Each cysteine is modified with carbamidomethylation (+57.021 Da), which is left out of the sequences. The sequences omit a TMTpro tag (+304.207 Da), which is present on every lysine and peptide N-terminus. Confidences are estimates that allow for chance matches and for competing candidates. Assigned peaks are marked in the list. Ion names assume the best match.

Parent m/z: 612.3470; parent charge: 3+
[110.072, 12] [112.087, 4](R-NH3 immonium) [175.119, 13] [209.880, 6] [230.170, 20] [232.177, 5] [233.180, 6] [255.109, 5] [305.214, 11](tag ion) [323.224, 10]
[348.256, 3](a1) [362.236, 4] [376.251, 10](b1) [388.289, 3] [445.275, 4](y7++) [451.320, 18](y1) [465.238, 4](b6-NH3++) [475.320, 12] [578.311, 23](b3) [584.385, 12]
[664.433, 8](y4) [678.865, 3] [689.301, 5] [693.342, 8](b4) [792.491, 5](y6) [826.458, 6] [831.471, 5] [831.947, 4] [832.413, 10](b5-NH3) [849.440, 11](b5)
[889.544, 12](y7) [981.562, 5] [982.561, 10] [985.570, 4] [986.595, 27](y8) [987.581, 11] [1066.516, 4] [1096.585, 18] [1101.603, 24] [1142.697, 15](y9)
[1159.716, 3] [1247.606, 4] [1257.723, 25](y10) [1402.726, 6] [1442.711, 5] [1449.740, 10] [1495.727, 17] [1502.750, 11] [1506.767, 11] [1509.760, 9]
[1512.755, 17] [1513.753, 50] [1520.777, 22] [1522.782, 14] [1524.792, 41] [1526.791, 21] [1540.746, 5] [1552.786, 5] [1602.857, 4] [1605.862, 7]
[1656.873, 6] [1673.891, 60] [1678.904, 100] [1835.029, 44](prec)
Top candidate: ASN[+0.9840]DRPPGAGGVK
ID confidence: very strong, 98%
Modifications: deamidation on N3 | Backbone bonds with an ion: 8 of 12 | Source protein: Adenylosuccinate synthetase isozyme 1 (ADSS1, Q8N142) | Residues: 6-18

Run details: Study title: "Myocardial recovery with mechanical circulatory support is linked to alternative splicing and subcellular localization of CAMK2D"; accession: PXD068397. Taxonomy: Homo sapiens. The digestion used trypsin. The mass spectrometer was Q Exactive HF-X. The software merged each recognised isotope cluster into one peak at charge 1.